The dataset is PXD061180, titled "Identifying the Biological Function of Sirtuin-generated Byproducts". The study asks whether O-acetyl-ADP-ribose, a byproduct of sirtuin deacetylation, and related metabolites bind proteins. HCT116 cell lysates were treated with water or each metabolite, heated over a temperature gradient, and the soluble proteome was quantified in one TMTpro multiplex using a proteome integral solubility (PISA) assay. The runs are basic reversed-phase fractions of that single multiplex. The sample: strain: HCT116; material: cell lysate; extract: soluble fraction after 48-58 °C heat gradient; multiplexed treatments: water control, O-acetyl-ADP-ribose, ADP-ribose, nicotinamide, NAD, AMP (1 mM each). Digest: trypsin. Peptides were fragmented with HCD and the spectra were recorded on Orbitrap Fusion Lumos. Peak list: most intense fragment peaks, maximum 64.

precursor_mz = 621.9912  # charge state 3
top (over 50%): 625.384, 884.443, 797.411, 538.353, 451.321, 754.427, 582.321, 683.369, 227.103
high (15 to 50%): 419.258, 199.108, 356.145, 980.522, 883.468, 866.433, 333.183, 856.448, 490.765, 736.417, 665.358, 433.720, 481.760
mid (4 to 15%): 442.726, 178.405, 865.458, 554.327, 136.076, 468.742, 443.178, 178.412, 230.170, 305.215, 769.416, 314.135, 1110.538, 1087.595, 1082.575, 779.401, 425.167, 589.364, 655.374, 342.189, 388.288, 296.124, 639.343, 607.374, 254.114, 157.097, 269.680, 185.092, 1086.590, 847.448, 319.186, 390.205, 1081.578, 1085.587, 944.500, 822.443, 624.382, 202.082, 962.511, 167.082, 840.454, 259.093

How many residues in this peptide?
Residues: 11.

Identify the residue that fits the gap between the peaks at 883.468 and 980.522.
A difference of 97.054 is observed; it matches proline (P), residue mass 97.053.

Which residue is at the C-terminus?
Residue: lysine (K).

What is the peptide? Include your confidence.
{"[TMTpro]-NYTNSPEESSK[TMTpro]": 0.99}

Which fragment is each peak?
625.384	y3
884.443	b5
797.411	b4
538.353	y2
451.321	y1
754.427	y4
582.321	b2
683.369	b3
227.103	int PE
419.258	b1
199.108	int PE-CO
356.145	int PEE
980.522	y6
883.468	y5
866.433	b5-H2O
856.448	a5
490.765	y6^2
736.417	y4-H2O
665.358	b3-H2O
433.720	y5-NH3^2
481.760	y6-H2O^2
865.458	y5-H2O
554.327	a2
136.076	imm(Y)
443.178	int SPEE
305.215	tag ion
769.416	a4
314.135	int SPE
1110.538	b7
779.401	b4-H2O
655.374	a3
296.124	int SPE-H2O
607.374	y3-H2O
157.097	int SP-CO
269.680	y2^2
185.092	int SP
202.082	int NS
962.511	y6-H2O
167.082	int SP-H2O
259.093	int EE

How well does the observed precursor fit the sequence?
The theoretical m/z is 621.9908, which gives an error of +0.6 ppm.

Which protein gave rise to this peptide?
Protein IMPACT (IMPACT, Q9P2X3), residues 293 to 303.

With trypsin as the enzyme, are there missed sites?
No missed sites.

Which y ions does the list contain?
y1, y2, y3, y4, y5 and y6.